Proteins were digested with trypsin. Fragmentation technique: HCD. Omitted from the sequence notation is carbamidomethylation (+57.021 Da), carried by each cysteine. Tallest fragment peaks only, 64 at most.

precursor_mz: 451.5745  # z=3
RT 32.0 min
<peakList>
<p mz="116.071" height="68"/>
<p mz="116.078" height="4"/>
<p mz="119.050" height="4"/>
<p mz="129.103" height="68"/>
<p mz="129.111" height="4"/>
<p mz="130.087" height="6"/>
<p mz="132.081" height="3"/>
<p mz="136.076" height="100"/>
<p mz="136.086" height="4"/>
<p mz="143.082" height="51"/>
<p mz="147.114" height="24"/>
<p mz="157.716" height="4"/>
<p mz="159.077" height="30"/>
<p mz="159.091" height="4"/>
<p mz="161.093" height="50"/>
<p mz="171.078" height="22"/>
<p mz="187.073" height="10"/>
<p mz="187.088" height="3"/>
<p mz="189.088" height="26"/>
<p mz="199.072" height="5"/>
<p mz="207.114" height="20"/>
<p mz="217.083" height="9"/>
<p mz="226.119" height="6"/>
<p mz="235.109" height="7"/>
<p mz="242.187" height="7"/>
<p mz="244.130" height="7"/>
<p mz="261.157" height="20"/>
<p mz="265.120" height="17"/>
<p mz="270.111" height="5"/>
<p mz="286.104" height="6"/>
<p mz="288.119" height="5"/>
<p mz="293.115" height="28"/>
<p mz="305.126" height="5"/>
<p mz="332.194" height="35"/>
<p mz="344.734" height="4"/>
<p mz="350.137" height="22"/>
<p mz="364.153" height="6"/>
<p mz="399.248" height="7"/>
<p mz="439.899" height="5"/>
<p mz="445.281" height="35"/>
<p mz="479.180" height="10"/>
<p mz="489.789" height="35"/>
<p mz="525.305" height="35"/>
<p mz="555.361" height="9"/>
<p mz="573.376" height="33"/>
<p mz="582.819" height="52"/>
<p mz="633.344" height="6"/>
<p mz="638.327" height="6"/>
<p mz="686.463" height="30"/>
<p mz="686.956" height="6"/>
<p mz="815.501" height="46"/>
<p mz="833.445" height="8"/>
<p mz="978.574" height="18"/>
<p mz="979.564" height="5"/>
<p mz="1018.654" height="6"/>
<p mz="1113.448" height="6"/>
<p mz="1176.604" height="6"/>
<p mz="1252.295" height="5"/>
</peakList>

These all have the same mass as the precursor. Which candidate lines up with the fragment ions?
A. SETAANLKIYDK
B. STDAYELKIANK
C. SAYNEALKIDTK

B - STDAYELKIANK.

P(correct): 99%
Fragment matches: 147.114: y1; 261.157: y2; 332.194: y3; 445.281: y4; 573.376: y5; 686.463: y6; 815.501: y7; 978.574: y8; 489.789: y8^2; 525.305: y9^2; 582.819: y10^2; 633.344: y11^2; 189.088: b2; 129.103: y1-H2O; 130.087: y1-NH3; 244.130: y2-NH3; 399.248: y7-H2O^2; 171.078: b2-H2O; 286.104: b3-H2O; 161.093: a2; 159.077: int DA-CO; 187.073: int DA; 199.072: int TD-H2O; 207.114: int AY-CO; 217.083: int TD; 235.109: int AY; 242.187: int LK; 265.120: int YE-CO; 270.111: int TDA-H2O; 288.119: int TDA; 293.115: int YE; 350.137: int DAY; 364.153: int AYE; 479.180: int DAYE; 136.076: immonium Y